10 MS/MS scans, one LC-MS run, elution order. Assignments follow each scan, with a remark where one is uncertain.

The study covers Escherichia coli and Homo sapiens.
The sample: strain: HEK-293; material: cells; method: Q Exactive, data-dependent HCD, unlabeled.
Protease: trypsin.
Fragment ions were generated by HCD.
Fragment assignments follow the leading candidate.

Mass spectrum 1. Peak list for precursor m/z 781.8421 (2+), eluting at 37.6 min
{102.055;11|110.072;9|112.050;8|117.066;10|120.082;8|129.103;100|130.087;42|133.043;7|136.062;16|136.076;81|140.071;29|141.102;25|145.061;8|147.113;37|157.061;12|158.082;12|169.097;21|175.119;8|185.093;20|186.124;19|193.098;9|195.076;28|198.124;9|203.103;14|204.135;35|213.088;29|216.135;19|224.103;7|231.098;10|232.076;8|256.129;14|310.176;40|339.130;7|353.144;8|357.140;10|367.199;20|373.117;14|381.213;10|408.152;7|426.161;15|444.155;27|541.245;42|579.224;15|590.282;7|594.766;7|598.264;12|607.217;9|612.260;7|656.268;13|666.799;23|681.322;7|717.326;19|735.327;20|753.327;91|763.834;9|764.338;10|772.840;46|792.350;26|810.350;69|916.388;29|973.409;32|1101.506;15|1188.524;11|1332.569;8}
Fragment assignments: -
Rank 1: no reliable match
Measured neutral mass: 1561.670 Da

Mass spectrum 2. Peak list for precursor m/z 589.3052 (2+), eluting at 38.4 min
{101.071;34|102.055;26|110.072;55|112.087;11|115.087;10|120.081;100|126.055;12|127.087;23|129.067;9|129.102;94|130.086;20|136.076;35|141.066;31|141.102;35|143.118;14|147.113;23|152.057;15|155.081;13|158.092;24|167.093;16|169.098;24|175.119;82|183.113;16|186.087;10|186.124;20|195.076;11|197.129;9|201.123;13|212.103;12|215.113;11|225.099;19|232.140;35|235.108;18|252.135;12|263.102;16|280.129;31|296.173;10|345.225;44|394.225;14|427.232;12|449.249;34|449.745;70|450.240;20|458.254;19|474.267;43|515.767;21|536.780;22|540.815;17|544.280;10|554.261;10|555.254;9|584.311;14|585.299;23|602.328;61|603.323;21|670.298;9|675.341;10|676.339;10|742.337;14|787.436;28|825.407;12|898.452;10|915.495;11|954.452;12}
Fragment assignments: 175.119 = y1 +R | 232.140 = y2 +G | 345.225 = y3 +L | 474.267 = y4 +E | 602.328 = y5 +Q | 787.436 = y6 +K[+57.0215] | 394.225 = y6^2+ | 915.495 = y7 +Q | 458.254 = y7^2+ | 515.767 = y8^2+ +D | 263.102 = b2 +FD | 158.092 = y1-NH3 | 215.113 = y2-NH3 | 584.311 = y5-H2O | 585.299 = y5-NH3 | 449.249 = y7-H2O^2+ | 449.745 = y7-NH3^2+ | 280.129 = b4-NH3^2+ | 235.108 = a2 | 101.071 = immonium Q | 102.055 = immonium E | 112.087 = immonium R-NH3 | 120.081 = immonium F
Rank 1: FDQK[+57.0215]QELGR
Chance of being right: 90%
Matched intensity: 50% | Cleavages seen: 8 of 8 | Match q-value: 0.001 | From protein: Matrin-3 (MATR3, P43243) | Location: 488-496 | Protein's organism: Homo sapiens | Measured neutral mass: 1176.596 Da

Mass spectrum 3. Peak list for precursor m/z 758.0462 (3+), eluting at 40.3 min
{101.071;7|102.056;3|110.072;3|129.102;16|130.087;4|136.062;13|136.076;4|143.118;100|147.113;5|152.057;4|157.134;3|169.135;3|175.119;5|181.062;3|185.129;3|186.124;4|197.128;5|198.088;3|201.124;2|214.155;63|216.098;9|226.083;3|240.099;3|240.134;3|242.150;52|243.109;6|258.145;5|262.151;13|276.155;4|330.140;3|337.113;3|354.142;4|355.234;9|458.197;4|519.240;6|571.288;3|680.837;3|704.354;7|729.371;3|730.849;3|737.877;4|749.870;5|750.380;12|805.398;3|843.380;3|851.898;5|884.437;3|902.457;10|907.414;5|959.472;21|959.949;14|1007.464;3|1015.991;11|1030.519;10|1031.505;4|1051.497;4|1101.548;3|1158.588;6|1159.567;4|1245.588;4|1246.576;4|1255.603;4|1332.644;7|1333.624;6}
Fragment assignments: -
Rank 1: not identified
Measured neutral mass: 2271.117 Da

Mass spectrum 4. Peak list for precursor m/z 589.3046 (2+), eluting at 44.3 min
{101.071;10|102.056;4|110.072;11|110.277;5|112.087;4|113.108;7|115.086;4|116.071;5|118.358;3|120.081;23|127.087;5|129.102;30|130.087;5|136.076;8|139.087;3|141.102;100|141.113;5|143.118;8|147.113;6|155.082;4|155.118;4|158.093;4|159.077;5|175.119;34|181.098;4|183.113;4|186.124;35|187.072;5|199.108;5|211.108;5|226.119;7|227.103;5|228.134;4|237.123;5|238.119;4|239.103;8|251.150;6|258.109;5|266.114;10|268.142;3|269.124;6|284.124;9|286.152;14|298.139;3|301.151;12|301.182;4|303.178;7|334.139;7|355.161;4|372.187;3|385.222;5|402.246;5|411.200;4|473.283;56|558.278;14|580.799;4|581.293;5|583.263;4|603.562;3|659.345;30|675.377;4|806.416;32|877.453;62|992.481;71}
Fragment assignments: 175.119 = y1 +R | 303.178 = y2 +Q | 402.246 = y3 +V | 473.283 = y4 +A | 659.345 = y6 +AD | 806.416 = y7 +F | 877.453 = y8 +A | 992.481 = y9 +D | 186.124 = b1 +[+57.0215]-K | 301.151 = b2 +D | 372.187 = b3 +A | 158.093 = y1-NH3 | 286.152 = y2-NH3 | 385.222 = y3-NH3 | 284.124 = b2-NH3 | 355.161 = b3-NH3 | 159.077 = internal-DA-CO | 187.072 = internal-DA | 228.134 = internal-VQ | 258.109 = internal-ADA | 334.139 = internal-DAF | 101.071 = immonium Q | 112.087 = immonium R-NH3 | 120.081 = immonium F
Rank 1: [+57.0215]-KDAFADAVQR
Chance of being right: 75%
Alternative assignments: K[+57.0215]DAFADAVQR [15%]
From protein: Far upstream element-binding protein 2 (KHSRP, Q92945) | Location: 71-80 | Protein's organism: Homo sapiens | Measured neutral mass: 1176.595 Da

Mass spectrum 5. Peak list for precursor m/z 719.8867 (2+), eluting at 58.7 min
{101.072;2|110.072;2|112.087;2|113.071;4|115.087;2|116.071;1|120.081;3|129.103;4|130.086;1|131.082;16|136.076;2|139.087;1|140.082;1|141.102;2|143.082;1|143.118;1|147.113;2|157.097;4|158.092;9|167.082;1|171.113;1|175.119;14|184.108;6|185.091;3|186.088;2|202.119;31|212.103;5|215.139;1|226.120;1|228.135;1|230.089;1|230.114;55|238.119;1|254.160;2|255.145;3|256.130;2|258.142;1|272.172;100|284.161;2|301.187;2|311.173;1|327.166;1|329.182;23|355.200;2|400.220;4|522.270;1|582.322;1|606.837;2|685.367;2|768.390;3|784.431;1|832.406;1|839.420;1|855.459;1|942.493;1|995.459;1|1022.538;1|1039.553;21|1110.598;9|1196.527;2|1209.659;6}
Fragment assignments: 175.119 = y1 +R | 272.172 = y2 +P | 685.367 = y6 | 784.431 = y7 +V | 942.493 = y9 +SA | 1039.553 = y10 +P | 1110.598 = y11 +A | 1209.659 = y12 +V | 230.114 = b2 +[+57.0215]-TA | 329.182 = b3 +V | 400.220 = b4 +A | 158.092 = y1-NH3 | 254.160 = y2-H2O | 255.145 = y2-NH3 | 212.103 = b2-H2O | 311.173 = b3-H2O | 131.082 = a1 | 202.119 = a2 | 301.187 = a3 | 143.118 = internal-AV-CO | 157.097 = internal-PS-CO | 167.082 = internal-PS-H2O | 171.113 = internal-AV | 185.091 = internal-PS | 228.135 = internal-NL | 238.119 = internal-APS-H2O | 256.130 = internal-APS | 327.166 = internal-APSA | 355.200 = internal-VAPS | 582.322 = internal-PSAVNL | 112.087 = immonium R-NH3
Rank 1: [+57.0215]-TAVAPSAVNLADPR
Chance of being right: 65%
Measured neutral mass: 1437.759 Da

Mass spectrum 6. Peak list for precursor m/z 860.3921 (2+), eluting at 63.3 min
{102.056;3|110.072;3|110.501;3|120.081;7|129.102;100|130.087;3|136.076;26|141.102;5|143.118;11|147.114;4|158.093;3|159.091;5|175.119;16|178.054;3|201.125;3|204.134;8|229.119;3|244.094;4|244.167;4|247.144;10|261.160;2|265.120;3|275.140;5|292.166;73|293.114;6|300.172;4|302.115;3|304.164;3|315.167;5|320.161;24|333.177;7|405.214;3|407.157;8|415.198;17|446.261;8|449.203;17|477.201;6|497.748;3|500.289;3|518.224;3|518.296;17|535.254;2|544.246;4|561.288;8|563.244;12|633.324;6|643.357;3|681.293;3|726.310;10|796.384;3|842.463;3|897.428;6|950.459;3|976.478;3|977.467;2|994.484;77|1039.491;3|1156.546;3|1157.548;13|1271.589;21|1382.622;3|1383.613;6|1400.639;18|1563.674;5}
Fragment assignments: 175.119 = y1 +R | 304.164 = y2 +E | 405.214 = y3 +T | 518.296 = y4 +L | 633.324 = y5 +D | 796.384 = y6 +Y | 897.428 = y7 +T | 994.484 = y8 +P | 497.748 = y8^2+ | 1157.548 = y9 +Y | 1271.589 = y10 +N | 1400.639 = y11 +E | 1563.674 = y12 +Y | 320.161 = b2 +[+57.0215]-VY | 449.203 = b3 +E | 563.244 = b4 +N | 726.310 = b5 +Y | 158.093 = y1-NH3 | 500.289 = y4-H2O | 976.478 = y8-H2O | 977.467 = y8-NH3 | 1382.622 = y11-H2O | 1383.613 = y11-NH3 | 129.102 = a1 | 292.166 = a2 | 535.254 = a4 | 201.125 = internal-DL-CO | 229.119 = internal-DL | 244.094 = internal-EN | 265.120 = internal-TY | 293.114 = internal-YE | 407.157 = internal-YEN | 477.201 = internal-PTYD | 102.056 = immonium E | 136.076 = immonium Y
Rank 1: [+57.0215]-VYENYPTYDLTER
Chance of being right: 80%
Measured neutral mass: 1718.770 Da

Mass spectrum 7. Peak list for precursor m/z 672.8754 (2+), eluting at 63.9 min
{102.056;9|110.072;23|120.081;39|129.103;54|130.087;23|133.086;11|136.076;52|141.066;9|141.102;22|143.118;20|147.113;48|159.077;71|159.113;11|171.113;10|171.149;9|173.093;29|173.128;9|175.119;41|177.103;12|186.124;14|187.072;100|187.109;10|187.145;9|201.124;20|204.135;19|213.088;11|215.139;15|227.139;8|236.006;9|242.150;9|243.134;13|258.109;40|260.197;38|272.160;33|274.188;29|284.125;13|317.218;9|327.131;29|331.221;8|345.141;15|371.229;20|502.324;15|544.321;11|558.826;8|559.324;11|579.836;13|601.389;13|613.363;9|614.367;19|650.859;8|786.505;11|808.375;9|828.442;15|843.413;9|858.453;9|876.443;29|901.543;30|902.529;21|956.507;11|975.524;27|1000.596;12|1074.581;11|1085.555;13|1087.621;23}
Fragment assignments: 147.113 = y1 +K | 260.197 = y2 +L | 502.324 = y4 +LE | 601.389 = y5 +V | 786.505 = y6 +K[+57.0215] | 901.543 = y7 +D | 1000.596 = y8 +V | 1087.621 = y9 +S | 544.321 = y9^2+ | 579.836 = y10^2+ +A | 187.072 = b2 +DA | 258.109 = b3 +A | 345.141 = b4 +S | 843.413 = b8 | 956.507 = b9 +L | 1085.555 = b10 +E | 129.103 = y1-H2O | 130.087 = y1-NH3 | 371.229 = y3-H2O | 327.131 = b4-H2O | 159.077 = a2 | 159.113 = internal-SV-CO | 187.109 = internal-SV | 215.139 = internal-LE-CO | 243.134 = internal-LE | 102.056 = immonium E
Rank 1: DAASVDK[+57.0215]VLELK
Chance of being right: 75%
Measured neutral mass: 1343.736 Da

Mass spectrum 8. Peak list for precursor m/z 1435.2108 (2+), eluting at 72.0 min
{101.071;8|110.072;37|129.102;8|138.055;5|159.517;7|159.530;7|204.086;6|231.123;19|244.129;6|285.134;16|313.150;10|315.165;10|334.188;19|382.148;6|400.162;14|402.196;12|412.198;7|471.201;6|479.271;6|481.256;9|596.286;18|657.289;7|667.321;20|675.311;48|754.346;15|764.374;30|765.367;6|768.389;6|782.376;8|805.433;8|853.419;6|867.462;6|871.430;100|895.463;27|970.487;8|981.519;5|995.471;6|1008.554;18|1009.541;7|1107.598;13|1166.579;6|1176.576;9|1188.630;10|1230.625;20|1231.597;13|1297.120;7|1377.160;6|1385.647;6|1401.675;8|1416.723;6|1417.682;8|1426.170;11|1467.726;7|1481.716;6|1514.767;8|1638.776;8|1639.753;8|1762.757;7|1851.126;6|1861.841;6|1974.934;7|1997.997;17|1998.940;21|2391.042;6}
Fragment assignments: 675.311 = y6 | 871.430 = y8 +PV | 970.487 = y9 +V | 1230.625 = y11 +PY | 1401.675 = y13 +GN | 1176.576 = y21^2+ | 402.196 = b4 | 782.376 = b7 +N[+0.9840]KH | 895.463 = b8 +I | 1008.554 = b9 +I | 1107.598 = b10 +V | 1467.726 = b13 +AC[+57.0215]E | 1638.776 = b15 +GN | 1997.997 = b18 +PYV | 1297.120 = b23^2+ | 657.289 = y6-H2O | 853.419 = y8-H2O | 313.150 = b3-H2O | 764.374 = b7-H2O | 765.367 = b7-NH3 | 867.462 = a8 | 1426.170 = precursor-NH3^2+ | 244.129 = internal-N[+0.9840]K | 285.134 = internal-HF | 315.165 = internal-AN[+0.9840]K | 334.188 = internal-PVH | 400.162 = internal-HFD | 481.256 = internal-PVHF | 667.321 = internal-PVHFDA | 101.071 = immonium Q | 110.072 = immonium H
Rank 1: TTQAN[+0.9840]KHIIVAC[+57.0215]EGNPYVPVHFDASV with an M+1 precursor
Chance of being right: 90%
Matched intensity: 66% | Cleavages seen: 12 of 25 | From protein: Ribonuclease pancreatic (RNASE1, P61823) | Location: 125-150 | Protein's organism: Bos taurus | Measured neutral mass: 2868.407 Da (M+1 peak)

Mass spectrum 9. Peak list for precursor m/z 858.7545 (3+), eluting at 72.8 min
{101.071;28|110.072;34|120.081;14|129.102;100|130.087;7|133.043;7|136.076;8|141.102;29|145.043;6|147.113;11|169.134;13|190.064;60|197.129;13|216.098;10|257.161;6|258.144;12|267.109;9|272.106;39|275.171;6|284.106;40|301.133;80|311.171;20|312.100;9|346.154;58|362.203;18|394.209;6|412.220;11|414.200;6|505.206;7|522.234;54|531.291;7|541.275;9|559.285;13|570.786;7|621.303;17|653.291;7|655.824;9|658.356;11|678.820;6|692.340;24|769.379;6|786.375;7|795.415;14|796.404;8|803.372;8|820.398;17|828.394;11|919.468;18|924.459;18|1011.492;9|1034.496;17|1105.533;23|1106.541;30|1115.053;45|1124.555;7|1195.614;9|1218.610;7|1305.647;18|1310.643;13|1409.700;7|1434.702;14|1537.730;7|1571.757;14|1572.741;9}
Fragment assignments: 147.113 = y1 +K | 275.171 = y2 +Q | 362.203 = y3 +S | 522.234 = y4 +C[+57.0215] | 621.303 = y5 +V | 692.340 = y6 +A | 820.398 = y7 +Q | 919.468 = y8 +V | 1034.496 = y9 +D | 1105.533 = y10 +A | 1218.610 = y11 +L | 1305.647 = y12 +S | 1434.702 = y13 +E | 1571.757 = y14 +H | 786.375 = y14^2+ | 1115.053 = y20^2+ | 346.154 = b2 +C[+57.0215]K[+57.0215] | 570.786 = b9^2+ | 678.820 = b11^2+ +ES | 828.394 = b14^2+ +LAD | 129.102 = y1-H2O | 130.087 = y1-NH3 | 257.161 = y2-H2O | 258.144 = y2-NH3 | 505.206 = y4-NH3 | 803.372 = y7-NH3 | 1106.541 = y20-NH3^2+ | 133.043 = a1 | 169.134 = internal-PV-CO | 197.129 = internal-PV | 216.098 = internal-NT | 267.109 = internal-HE | 311.171 = internal-PVN | 412.220 = internal-PVNT | 414.200 = internal-ADVQ | 559.285 = internal-PVNTF | 658.356 = internal-PVNTFV | 101.071 = immonium Q | 110.072 = immonium H | 120.081 = immonium F
Rank 1: C[+57.0215]K[+57.0215]PVNTFVHESLADVQAVC[+57.0215]SQK
Chance of being right: 45%
Alternative assignments: [+57.0215]-C[+57.0215]KPVNTFVHESLADVQAVC[+57.0215]SQK [30%]
Measured neutral mass: 2573.242 Da

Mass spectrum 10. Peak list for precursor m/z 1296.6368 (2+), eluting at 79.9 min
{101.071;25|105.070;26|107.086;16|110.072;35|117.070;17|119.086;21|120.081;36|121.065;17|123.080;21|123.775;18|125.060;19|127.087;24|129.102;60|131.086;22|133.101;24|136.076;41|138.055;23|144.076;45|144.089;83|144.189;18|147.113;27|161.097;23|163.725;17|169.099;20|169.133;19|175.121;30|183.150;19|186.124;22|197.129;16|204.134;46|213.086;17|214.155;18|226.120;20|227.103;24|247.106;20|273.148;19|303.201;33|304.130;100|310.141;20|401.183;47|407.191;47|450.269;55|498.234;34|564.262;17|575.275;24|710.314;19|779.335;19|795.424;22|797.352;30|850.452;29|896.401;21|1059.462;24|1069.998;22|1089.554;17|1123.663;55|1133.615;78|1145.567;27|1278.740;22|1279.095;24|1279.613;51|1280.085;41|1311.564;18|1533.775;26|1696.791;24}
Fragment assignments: 147.113 = y1 +K | 204.134 = y2 +G | 303.201 = y3 +V | 450.269 = y4 +F | 850.452 = y8 | 1133.615 = y11 +PSV | 1533.775 = y15 | 247.106 = b2 +[+26.0157]-YG | 304.130 = b3 +G | 401.183 = b4 +P | 498.234 = b5 +P | 710.314 = b7 +PD | 797.352 = b8 +S | 896.401 = b9 +V | 1059.462 = b10 +Y | 129.102 = y1-H2O | 186.124 = y2-H2O | 779.335 = b8-H2O | 310.141 = internal-PPD | 407.191 = internal-PPPD | 101.071 = immonium Q | 120.081 = immonium F | 136.076 = immonium Y
Rank 1: [+26.0157]-YGGPPPDSVYSGQQPSVGTEIFVGK
Chance of being right: 90%
Matched intensity: 45% | Cleavages seen: 14 of 24 | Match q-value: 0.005 | From protein: Heterogeneous nuclear ribonucleoprotein Q (SYNCRIP, O60506) | Location: 144-168 | Protein's organism: Homo sapiens | Measured neutral mass: 2591.259 Da